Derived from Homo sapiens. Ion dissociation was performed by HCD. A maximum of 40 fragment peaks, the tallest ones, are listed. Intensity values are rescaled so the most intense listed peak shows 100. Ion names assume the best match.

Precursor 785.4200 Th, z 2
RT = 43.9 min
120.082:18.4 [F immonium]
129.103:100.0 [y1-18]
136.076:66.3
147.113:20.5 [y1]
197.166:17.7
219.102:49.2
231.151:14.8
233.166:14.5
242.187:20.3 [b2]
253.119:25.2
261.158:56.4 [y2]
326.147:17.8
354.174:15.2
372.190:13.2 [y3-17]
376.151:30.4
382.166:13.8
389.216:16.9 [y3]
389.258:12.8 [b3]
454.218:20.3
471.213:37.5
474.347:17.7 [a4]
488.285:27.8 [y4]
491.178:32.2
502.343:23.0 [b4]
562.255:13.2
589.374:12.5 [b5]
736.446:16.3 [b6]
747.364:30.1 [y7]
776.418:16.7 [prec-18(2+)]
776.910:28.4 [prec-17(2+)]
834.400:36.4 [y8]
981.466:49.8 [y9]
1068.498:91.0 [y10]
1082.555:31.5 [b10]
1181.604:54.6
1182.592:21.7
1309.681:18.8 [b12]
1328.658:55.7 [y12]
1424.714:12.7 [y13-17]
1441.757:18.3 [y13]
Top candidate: KLFLSFSGSDVQNK
Assignment confidence: firm
Modified residues: none
Elemental formula: C71H112N18O22
Calculated mass: 1568.8199 Da
Precursor error: +3.6 ppm
Bond coverage: 11 of 13
Protein: Sorting nexin-8 (SNX8, Q9Y5X2)
Position in protein: 172-185
Species: Homo sapiens
Measured neutral mass: 1568.825 Da